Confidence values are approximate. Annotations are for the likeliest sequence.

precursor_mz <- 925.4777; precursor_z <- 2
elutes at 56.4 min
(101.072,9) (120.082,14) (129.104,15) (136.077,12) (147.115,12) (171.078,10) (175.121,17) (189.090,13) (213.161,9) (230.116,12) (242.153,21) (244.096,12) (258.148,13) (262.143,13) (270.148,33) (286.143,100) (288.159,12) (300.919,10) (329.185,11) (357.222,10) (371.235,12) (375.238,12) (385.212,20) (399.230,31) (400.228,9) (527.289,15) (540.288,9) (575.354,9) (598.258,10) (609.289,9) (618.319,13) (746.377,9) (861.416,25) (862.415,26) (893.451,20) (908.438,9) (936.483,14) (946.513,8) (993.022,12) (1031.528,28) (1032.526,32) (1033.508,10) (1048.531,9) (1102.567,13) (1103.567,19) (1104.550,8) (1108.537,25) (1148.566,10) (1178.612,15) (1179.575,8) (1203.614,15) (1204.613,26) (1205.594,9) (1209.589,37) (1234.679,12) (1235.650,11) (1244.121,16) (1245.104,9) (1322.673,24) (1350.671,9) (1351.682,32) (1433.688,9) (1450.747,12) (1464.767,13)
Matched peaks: 147.115: y1, 262.143: y2, 618.319: y5, 746.377: y6, 893.451: y7, 1108.537: y9, 1209.589: y10, 1322.673: y11, 1450.747: y12, 286.143: b3, 399.230: b4, 527.289: b5, 129.104: y1-18, 357.222: y3-18, 258.148: a3, 371.235: a4, 101.072: Q immonium, 120.082: F immonium
Top hit: ADVIQLTSQFQDQLDK picked at isotope +1
P(correct): 90%
Modifications: none | Elemental formula: C80H129N21O29 | Calculated monoisotopic mass: 1847.9265 Da | Explained intensity: 37% | Bond coverage: 10 of 15 | Protein's organism: Leuconostoc gasicomitatum | Measured neutral mass: 1848.941 Da (M+1 peak) | Stretches of unproven order: A1-V3, S8-Q9, D12-L14

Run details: Sample details: material: bacterial cells; medium: meat simulation medium; time: exponential growth phase. Proteins were subjected to digestion with trypsin. Instrument: Q Exactive HF-X; fragmentation: HCD.